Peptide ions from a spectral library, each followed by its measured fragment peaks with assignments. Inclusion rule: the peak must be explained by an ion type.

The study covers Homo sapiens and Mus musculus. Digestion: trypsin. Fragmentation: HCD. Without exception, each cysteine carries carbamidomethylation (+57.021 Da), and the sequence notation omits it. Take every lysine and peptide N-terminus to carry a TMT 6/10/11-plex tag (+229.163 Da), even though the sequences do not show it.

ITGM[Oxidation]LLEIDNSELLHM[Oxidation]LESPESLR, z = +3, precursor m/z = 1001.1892
    110.071 (46) Imm-H
    175.119 (33) y(1)
    202.082 (9) internal NS
    215.139 (9) internal LE-CO
    217.081 (7) internal SE
    230.170 (55) tag ion
    243.134 (15) internal LE
    251.150 (14) internal LH
    299.098 (8) internal DNS-H2O
    314.135 (8) internal ESP
    315.259 (23) a(1)
    317.109 (7) internal DNS
    343.254 (33) b(1)
    375.235 (30) y(3)
    444.302 (17) b(2)
    501.324 (19) b(3)
    575.797 (35) y(10)-CH4SO++
    584.358 (22) b(4)-CH4SO
    601.331 (40) y(5)
    607.797 (14) y(10)++
    648.358 (42) b(4)
    688.362 (65) y(6)
    697.445 (41) b(5)-CH4SO
    733.448 (7) a(5)
    761.443 (53) b(5)
    810.528 (36) b(6)-CH4SO
    817.405 (37) y(7)
    874.526 (30) b(6)
    930.488 (66) y(8)
    939.569 (52) b(7)-CH4SO
    1003.568 (48) b(7)
    1013.525 (100) y(9)-CH4SO
    1052.653 (14) b(8)-CH4SO
    1077.523 (18) y(9)
    1116.646 (12) b(8)
    1150.584 (75) y(10)-CH4SO
    1167.680 (21) b(9)-CH4SO
    1214.583 (13) y(10)
    1231.680 (10) b(9)
    1263.668 (28) y(11)-CH4SO
    1281.729 (7) b(10)-CH4SO
    1376.747 (13) y(12)-CH4SO
    1497.802 (13) b(12)-CH4SO
    1610.880 (9) b(13)-CH4SO
Assignment confidence: very strong

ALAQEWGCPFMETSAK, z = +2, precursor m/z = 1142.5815
    217.131 (11) internal PF-CO
    230.169 (100) tag ion
    245.129 (12) internal PF
    273.211 (28) a(1)
    301.206 (72) b(1)
    376.274 (48) y(1)
    386.294 (19) a(2)
    414.290 (62) b(2)
    430.285 (15) y(2)-NH3
    447.310 (19) y(2)
    457.335 (10) a(3)
    485.327 (48) b(3)
    534.341 (25) y(3)
    585.390 (15) a(4)
    613.386 (53) b(4)
    635.389 (35) y(4)
    714.434 (22) a(5)
    742.428 (61) b(5)
    764.432 (21) y(5)
    895.474 (17) y(6)
    928.503 (25) b(6)
    985.534 (21) b(7)
    1117.563 (30) a(8)
    1139.591 (52) y(8)
    1145.559 (24) b(8)
    1299.614 (16) y(9)
    1356.642 (27) y(10)
    1542.726 (12) y(11)
    1870.858 (9) y(14)
Assignment confidence: very strong

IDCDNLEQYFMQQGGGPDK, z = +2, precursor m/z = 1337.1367
    230.169 (100) tag ion
    315.258 (15) a(1)
    343.253 (18) b(1)
    376.275 (63) y(1)
    458.280 (34) b(2)
    588.353 (21) y(3)
    618.309 (8) b(3)
    645.377 (19) y(4)
    702.396 (14) y(5)
    733.336 (45) b(4)
    759.417 (33) y(6)
    847.378 (26) b(5)
    887.474 (10) y(7)
    932.468 (13) a(6)
    960.463 (19) b(6)
    998.501 (10) y(8)-NH3
    1015.533 (9) y(8)
    1061.511 (6) a(7)
    1089.501 (18) b(7)
    1146.574 (11) y(9)
    1217.559 (18) b(8)
    1293.635 (10) y(10)
    1380.621 (9) b(9)
    1381.617 (11) b(9) isotope
Assignment confidence: very strong

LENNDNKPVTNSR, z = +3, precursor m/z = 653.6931
    158.092 (7) y(1)-NH3
    169.134 (4) internal PV-CO
    175.119 (20) y(1)
    197.128 (6) internal PV
    230.170 (100) tag ion
    245.124 (5) y(2)-NH3
    262.152 (6) y(2)
    315.259 (13) a(1)
    343.254 (23) b(1)
    359.166 (7) y(3)-NH3
    376.195 (4) y(3)
    444.305 (6) a(2)
    460.213 (4) y(4)-NH3
    472.300 (22) b(2)
    477.242 (8) y(4)
    515.813 (6) y(7)++
    564.324 (5) y(8)-NH3++
    572.834 (52) y(8)++
    586.337 (10) b(3)
    621.344 (5) y(9)-H2O++
    635.348 (6) b(7)-NH3++
    643.858 (24) b(7)++
    647.686 (5) parent-H2O+++
    648.016 (9) parent-NH3+++
    656.335 (6) y(6)-NH3
    673.362 (35) y(6)
    687.367 (4) y(10)++
    692.378 (5) b(8)++
    700.380 (7) b(4)
    741.921 (5) b(9)++
    744.393 (7) y(11)++
    800.398 (4) y(12)-NH3++
    808.910 (9) y(12)++
    815.407 (38) b(5)
    849.472 (6) b(11)++
    884.456 (5) b(12)-NH3++
    929.448 (11) b(6)
Assignment confidence: very strong

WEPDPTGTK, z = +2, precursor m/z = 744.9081
    171.112 (2) internal PT-CO
    199.107 (2) internal PT
    213.086 (2) internal PD
    230.170 (91) tag ion
    357.176 (1) internal PTGT
    366.725 (2) y(5)++
    376.275 (20) y(1)
    388.253 (20) a(1)
    416.248 (34) b(1)
    477.323 (7) y(2)
    517.296 (22) a(2)
    534.344 (18) y(3)
    545.291 (51) b(2)
    569.257 (1) internal PDPTGT
    635.392 (8) y(4)
    642.343 (2) b(3)
    714.432 (7) y(5)-H2O
    732.443 (100) y(5)
    735.899 (3) parent-H2O++
    757.369 (50) b(4)
    847.471 (4) y(6)
    926.508 (1) y(7)-H2O
    944.521 (22) y(7)
    955.470 (2) b(6)
    1055.553 (3) y(8)-H2O
    1073.563 (4) y(8)
Assignment confidence: very strong

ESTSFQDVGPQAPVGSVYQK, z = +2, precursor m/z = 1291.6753
    226.119 (8) internal PQ
    230.170 (61) tag ion
    283.140 (5) internal GPQ
    297.157 (5) internal PQA
    331.218 (12) a(1)
    354.177 (4) internal GPQA
    359.213 (28) b(1)
    376.276 (37) y(1)
    418.251 (4) a(2)
    440.252 (3) internal PVGSV
    446.246 (17) b(2)
    487.309 (6) y(2)-NH3
    504.335 (29) y(2)
    519.297 (6) a(3)
    547.293 (18) b(3)
    550.297 (3) internal PQAPVG
    606.328 (9) a(4)
    616.315 (8) b(4)-H2O
    634.325 (25) b(4)
    667.399 (45) y(3)
    753.399 (15) a(5)
    763.388 (6) b(5)-H2O
    766.465 (11) y(4)
    781.393 (16) b(5)
    853.498 (10) y(5)
    881.458 (7) a(6)
    909.450 (17) b(6)
    1006.472 (7) b(7)-H2O
    1024.480 (100) b(7)
    1089.622 (6) y(8)-NH3
    1095.553 (5) a(8)
    1106.640 (56) y(8)
    1123.547 (29) b(8)
    1163.545 (4) b(9)-NH3
    1177.678 (16) y(9)
    1180.568 (21) b(9)
    1283.169 (6) parent-NH3++
    1377.684 (4) a(11)
    1378.697 (5) a(11) isotope
    1402.782 (10) y(11)
    1403.793 (11) y(11) isotope
    1405.686 (10) b(11)
    1406.684 (12) b(11) isotope
    1459.805 (14) y(12)
    1460.805 (20) y(12) isotope
    1476.709 (7) b(12)
    1558.873 (5) y(13)
    1559.882 (6) y(13) isotope
Assignment confidence: very strong